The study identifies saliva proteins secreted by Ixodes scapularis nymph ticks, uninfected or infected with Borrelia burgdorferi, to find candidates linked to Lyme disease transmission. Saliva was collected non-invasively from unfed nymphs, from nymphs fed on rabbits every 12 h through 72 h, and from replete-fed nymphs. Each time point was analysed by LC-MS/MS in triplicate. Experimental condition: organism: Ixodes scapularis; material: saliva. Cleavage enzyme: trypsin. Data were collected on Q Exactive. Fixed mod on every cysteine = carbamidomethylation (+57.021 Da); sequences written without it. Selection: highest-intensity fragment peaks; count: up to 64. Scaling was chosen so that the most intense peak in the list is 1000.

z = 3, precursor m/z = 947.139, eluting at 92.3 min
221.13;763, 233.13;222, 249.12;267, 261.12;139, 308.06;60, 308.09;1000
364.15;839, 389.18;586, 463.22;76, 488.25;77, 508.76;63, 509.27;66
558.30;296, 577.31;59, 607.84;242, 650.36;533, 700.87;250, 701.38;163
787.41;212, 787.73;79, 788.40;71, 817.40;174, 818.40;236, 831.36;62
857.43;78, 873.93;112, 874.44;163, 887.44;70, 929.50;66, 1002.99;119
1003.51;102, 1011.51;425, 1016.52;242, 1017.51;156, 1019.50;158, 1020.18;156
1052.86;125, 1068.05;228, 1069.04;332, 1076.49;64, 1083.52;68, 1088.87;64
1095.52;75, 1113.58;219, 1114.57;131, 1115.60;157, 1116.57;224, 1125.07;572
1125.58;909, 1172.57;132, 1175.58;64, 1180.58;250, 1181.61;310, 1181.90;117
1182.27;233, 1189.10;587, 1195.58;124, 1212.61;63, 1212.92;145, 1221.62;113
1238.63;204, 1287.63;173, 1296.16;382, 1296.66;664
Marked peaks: a(2) = 221.13, b(2) = 249.12, b(3) = 364.15, b(4) = 463.22, y(9) 2+ = 577.31, y(13) 2+ = 817.40, b(7) = 818.40, y(14) 2+ = 873.93, y(16)-NH3 2+ = 1002.99, y(16) 2+ = 1011.51, y(17) 2+ = 1068.05, b(9)-NH3 = 1076.49, y(18)-NH3 2+ = 1116.57, y(18) 2+ = 1125.07, y(18) 2+ iso1 = 1125.58, y(19)-NH3 2+ = 1180.58, y(19) 2+ = 1189.10, y(20) 2+ = 1238.63, y(21)-NH3 2+ = 1287.63, y(21) 2+ = 1296.16, y(21) 2+ iso1 = 1296.66
Best hit: TFDVQNLQFITTYDRELHLNTDR 90%
Mods: none | Chemical formula: C125H191N35O41 | Matched intensity: 48% | Cleavages seen: 9 of 22 | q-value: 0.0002 | Source protein: Putative salivary secreted protein (A0A4D5S7Y7) | Residues: 158-180 | Order not fixed by the main ion series: T1-F2, Q8-F9, T11-D14, R15-R23